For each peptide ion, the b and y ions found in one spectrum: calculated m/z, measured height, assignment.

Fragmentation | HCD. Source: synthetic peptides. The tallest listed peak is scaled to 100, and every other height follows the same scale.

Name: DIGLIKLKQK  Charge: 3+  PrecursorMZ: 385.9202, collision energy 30
{"mz": 147.113, "i": 10} "y1"|{"mz": 229.118, "i": 10} "b2"|{"mz": 275.171, "i": 7} "y2"|{"mz": 286.140, "i": 2} "b3"
{"mz": 322.726, "i": 5} "y5++"|{"mz": 379.268, "i": 20} "y6++"|{"mz": 403.266, "i": 7} "y3"|{"mz": 435.810, "i": 5} "y7++"
{"mz": 464.321, "i": 100} "y8++"|{"mz": 516.350, "i": 22} "y4"|{"mz": 520.863, "i": 2} "y9++"|{"mz": 644.445, "i": 24} "y5"
{"mz": 757.529, "i": 13} "y6"

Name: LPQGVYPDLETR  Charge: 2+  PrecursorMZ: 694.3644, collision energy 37
{"mz": 175.119, "i": 15} "y1"|{"mz": 211.144, "i": 14} "b2"|{"mz": 276.167, "i": 51} "y2"|{"mz": 339.203, "i": 4} "b3"
{"mz": 365.690, "i": 9} "y6++"|{"mz": 396.224, "i": 13} "b4"|{"mz": 405.209, "i": 5} "y3"|{"mz": 447.222, "i": 2} "y7++"
{"mz": 495.293, "i": 5} "b5"|{"mz": 518.293, "i": 76} "y4"|{"mz": 633.320, "i": 12} "y5"|{"mz": 637.822, "i": 7} "y11++"
{"mz": 730.373, "i": 95} "y6"|{"mz": 893.436, "i": 76} "y7"|{"mz": 992.505, "i": 18} "y8"|{"mz": 1049.526, "i": 100} "y9"
{"mz": 1177.585, "i": 31} "y10"|{"mz": 1274.638, "i": 5} "y11"

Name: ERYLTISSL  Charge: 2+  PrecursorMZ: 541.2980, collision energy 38
{"mz": 132.102, "i": 64} "y1"|{"mz": 219.134, "i": 74} "y2"|{"mz": 286.151, "i": 17} "b2"|{"mz": 306.166, "i": 6} "y3"
{"mz": 332.177, "i": 3} "b5++"|{"mz": 449.214, "i": 13} "b3"|{"mz": 562.298, "i": 26} "b4"|{"mz": 663.346, "i": 100} "b5"
{"mz": 776.430, "i": 34} "b6"|{"mz": 863.462, "i": 25} "b7"|{"mz": 950.494, "i": 11} "b8"

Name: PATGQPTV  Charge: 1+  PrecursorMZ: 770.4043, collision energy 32
{"mz": 169.097, "i": 23} "b2"|{"mz": 219.134, "i": 13} "y2"|{"mz": 270.145, "i": 34} "b3"|{"mz": 316.187, "i": 74} "y3"
{"mz": 327.166, "i": 22} "b4"|{"mz": 444.245, "i": 7} "y4"|{"mz": 455.225, "i": 100} "b5"|{"mz": 552.278, "i": 7} "b6"
{"mz": 602.314, "i": 3} "y6"|{"mz": 653.325, "i": 7} "b7"

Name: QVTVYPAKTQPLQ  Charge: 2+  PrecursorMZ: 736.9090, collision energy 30
{"mz": 147.076, "i": 51} "y1"|{"mz": 228.134, "i": 40} "b2"|{"mz": 260.160, "i": 8} "y2"|{"mz": 329.182, "i": 19} "b3"
{"mz": 357.213, "i": 35} "y3"|{"mz": 428.250, "i": 10} "b4"|{"mz": 441.756, "i": 7} "y8++"|{"mz": 485.272, "i": 5} "y4"
{"mz": 523.287, "i": 4} "y9++"|{"mz": 591.314, "i": 5} "b5"|{"mz": 623.346, "i": 3} "y11++"|{"mz": 714.414, "i": 6} "y6"
{"mz": 785.452, "i": 7} "y7"|{"mz": 882.504, "i": 100} "y8"|{"mz": 1045.568, "i": 59} "y9"|{"mz": 1116.605, "i": 9} "b10"
{"mz": 1144.636, "i": 10} "y10"|{"mz": 1245.684, "i": 28} "y11"

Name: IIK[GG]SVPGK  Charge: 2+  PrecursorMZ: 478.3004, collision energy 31
{"mz": 147.113, "i": 8} "y1"|{"mz": 204.134, "i": 13} "y2"|{"mz": 227.175, "i": 13} "b2"|{"mz": 301.187, "i": 100} "y3"
{"mz": 365.216, "i": 7} "y6++"|{"mz": 400.255, "i": 8} "y4"|{"mz": 421.758, "i": 23} "y7++"|{"mz": 469.313, "i": 8} "b3"
{"mz": 487.287, "i": 21} "y5"|{"mz": 556.345, "i": 2} "b4"|{"mz": 655.414, "i": 4} "b5"|{"mz": 729.425, "i": 65} "y6"
{"mz": 842.509, "i": 19} "y7"

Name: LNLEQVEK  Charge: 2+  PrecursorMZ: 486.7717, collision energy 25
{"mz": 147.113, "i": 13} "y1"|{"mz": 228.134, "i": 77} "b2"|{"mz": 276.155, "i": 15} "y2"|{"mz": 341.218, "i": 10} "b3"
{"mz": 373.208, "i": 6} "y6++"|{"mz": 375.224, "i": 13} "y3"|{"mz": 430.230, "i": 5} "y7++"|{"mz": 470.261, "i": 5} "b4"
{"mz": 503.282, "i": 27} "y4"|{"mz": 598.320, "i": 2} "b5"|{"mz": 632.325, "i": 42} "y5"|{"mz": 697.388, "i": 2} "b6"
{"mz": 745.409, "i": 100} "y6"|{"mz": 826.430, "i": 2} "b7"|{"mz": 859.452, "i": 41} "y7"

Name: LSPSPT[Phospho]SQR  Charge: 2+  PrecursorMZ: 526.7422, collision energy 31
{"mz": 175.119, "i": 6} "y1"|{"mz": 201.123, "i": 16} "b2"|{"mz": 334.642, "i": 28} "y5++"|{"mz": 378.158, "i": 6} "y6++"
{"mz": 390.210, "i": 7} "y3"|{"mz": 426.684, "i": 100} "y7++"|{"mz": 470.200, "i": 14} "y8++"|{"mz": 668.276, "i": 27} "y5"
{"mz": 755.308, "i": 9} "y6"|{"mz": 852.361, "i": 25} "y7"|{"mz": 939.393, "i": 2} "y8"

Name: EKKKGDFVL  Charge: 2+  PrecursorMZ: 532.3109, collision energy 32
{"mz": 132.102, "i": 78} "y1"|{"mz": 231.170, "i": 52} "y2"|{"mz": 258.145, "i": 4} "b2"|{"mz": 403.742, "i": 4} "y7++"
{"mz": 417.229, "i": 22} "b7++"|{"mz": 466.764, "i": 100} "b8++"|{"mz": 467.790, "i": 26} "y8++"|{"mz": 678.382, "i": 26} "y6"
{"mz": 686.383, "i": 26} "b6"|{"mz": 806.477, "i": 65} "y7"|{"mz": 833.452, "i": 57} "b7"|{"mz": 932.520, "i": 35} "b8"